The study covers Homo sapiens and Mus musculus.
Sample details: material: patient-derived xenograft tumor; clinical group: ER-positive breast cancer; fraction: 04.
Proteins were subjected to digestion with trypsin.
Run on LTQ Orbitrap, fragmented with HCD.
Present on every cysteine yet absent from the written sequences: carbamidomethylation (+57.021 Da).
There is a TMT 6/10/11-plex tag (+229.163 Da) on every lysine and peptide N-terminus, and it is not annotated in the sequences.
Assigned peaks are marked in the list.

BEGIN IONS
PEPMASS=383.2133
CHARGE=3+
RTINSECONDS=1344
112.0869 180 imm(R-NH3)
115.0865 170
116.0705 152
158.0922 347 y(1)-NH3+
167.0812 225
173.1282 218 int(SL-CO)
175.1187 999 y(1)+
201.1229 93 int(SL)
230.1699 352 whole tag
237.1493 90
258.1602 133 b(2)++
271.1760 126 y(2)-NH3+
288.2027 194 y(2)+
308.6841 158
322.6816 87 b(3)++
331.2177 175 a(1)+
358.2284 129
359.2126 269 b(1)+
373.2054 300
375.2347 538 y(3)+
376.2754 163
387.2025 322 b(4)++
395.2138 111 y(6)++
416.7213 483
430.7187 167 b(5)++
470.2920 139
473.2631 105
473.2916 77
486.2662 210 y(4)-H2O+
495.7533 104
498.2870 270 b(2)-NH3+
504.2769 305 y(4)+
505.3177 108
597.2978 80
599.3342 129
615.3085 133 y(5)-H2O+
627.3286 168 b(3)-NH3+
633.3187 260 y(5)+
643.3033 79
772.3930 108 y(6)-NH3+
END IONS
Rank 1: EREESLR
Chance of being right: 0.99
Alternative assignments: nothing close
PTMs: only the fixed ones | Chemical formula: C44[13C]4H83N14[15N]O17 | Monoisotopic mass: 1146.6196 Da | Precursor mass error: -1.3 ppm | Explained intensity: 68% | Cleavages seen: 6 of 6 | Measured neutral mass: 1146.618 Da | Residues the ladder does not order: none